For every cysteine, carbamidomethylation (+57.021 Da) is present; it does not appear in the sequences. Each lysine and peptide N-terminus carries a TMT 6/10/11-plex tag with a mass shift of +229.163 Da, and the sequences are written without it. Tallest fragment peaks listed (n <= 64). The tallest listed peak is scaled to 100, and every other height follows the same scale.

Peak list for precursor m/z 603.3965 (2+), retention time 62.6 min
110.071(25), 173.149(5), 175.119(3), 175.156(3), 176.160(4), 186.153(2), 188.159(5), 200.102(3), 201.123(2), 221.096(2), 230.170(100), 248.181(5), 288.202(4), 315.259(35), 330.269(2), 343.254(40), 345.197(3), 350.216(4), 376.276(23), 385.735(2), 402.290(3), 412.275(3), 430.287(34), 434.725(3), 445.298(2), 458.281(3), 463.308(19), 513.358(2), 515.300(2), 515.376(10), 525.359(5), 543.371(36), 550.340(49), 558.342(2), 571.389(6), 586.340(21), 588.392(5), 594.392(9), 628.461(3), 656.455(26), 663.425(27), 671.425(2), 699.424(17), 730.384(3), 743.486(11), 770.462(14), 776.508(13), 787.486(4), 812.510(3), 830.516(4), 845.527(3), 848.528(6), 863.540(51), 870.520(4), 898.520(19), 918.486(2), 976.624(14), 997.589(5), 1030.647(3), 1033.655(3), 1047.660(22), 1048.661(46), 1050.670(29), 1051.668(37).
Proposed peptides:
* ISLISSK, medium, 80%
* ISILSSK, very low, 15%
Fragment assignments (first sequence): 201.123: int SL, 230.170: intact tag, 315.259: a1+, 343.254: b1+, 376.276: y1+, 402.290: a2+, 412.275: b2-H2O+, 430.287: b2+, 445.298: y2-H2O+, 463.308: y2+, 515.376: a3+, 525.359: b3-H2O+, 543.371: b3+, 550.340: y3+, 594.392: p-H2O++, 628.461: a4+, 656.455: b4+, 663.425: y4+, 743.486: b5+, 776.508: y5+, 812.510: b6-H2O+, 830.516: b6+, 845.527: y6-H2O+, 863.540: y6+

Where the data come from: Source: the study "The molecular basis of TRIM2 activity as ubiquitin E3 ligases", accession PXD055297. Species in the dataset: Homo sapiens and Mus musculus. Sample conditions: method: TMT isobaric labelling, high pH reversed-phase fractionation, nanoLC-MS/MS DDA; fraction: fraction 7. The protein sample was treated with trypsin for digestion. Fragment ions were generated by HCD.